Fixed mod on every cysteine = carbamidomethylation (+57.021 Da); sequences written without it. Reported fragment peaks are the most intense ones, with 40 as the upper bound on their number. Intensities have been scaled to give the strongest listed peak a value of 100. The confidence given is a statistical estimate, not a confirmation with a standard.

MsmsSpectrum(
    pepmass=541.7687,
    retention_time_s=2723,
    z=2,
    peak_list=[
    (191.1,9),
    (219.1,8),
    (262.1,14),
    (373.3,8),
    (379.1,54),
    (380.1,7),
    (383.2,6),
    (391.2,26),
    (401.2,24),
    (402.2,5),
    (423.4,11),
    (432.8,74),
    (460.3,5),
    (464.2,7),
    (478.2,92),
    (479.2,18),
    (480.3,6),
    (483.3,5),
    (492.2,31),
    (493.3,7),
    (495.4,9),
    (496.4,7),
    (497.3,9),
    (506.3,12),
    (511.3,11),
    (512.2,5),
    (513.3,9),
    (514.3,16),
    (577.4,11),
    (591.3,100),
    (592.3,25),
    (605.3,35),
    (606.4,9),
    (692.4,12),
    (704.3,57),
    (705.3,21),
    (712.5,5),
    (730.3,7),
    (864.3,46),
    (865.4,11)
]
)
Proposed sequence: AFCIISESR
Estimated confidence: 0.99
Also possible: -
Modifications: only the fixed ones; Calculated monoisotopic mass: 1081.5226 Da; Error: +0.2 ppm; Backbone bonds with an ion: 7 of 8; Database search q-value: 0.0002; Observed mass: 1081.523 Da
What each peak is: y5 591.3; y4 478.2; y7(2+) 432.8; y6 704.3; b3 379.1; y7 864.3; b5 605.3; b4 492.2; y3 391.2; y5 isotope 592.3; y6 isotope 705.3; y4 isotope 479.2; y2 262.1; y8(2+) 506.3; b6 692.4; y7 isotope 865.4; a2 191.1; b5 isotope 606.4; y8-H2O(2+) 497.3; b2 219.1; b3 isotope 380.1; b4 isotope 493.3; a4 464.2; y4-H2O 460.3

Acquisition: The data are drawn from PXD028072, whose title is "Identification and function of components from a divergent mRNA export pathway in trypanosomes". The sample is from Trypanosoma cruzi Dm28c. The sample: strain: Dm28c; genotype: wild type. Digestion: trypsin. What were the spectra measured on? LTQ Orbitrap XL ETD. Fragment masses are of low resolution, good to about 0.5 m/z.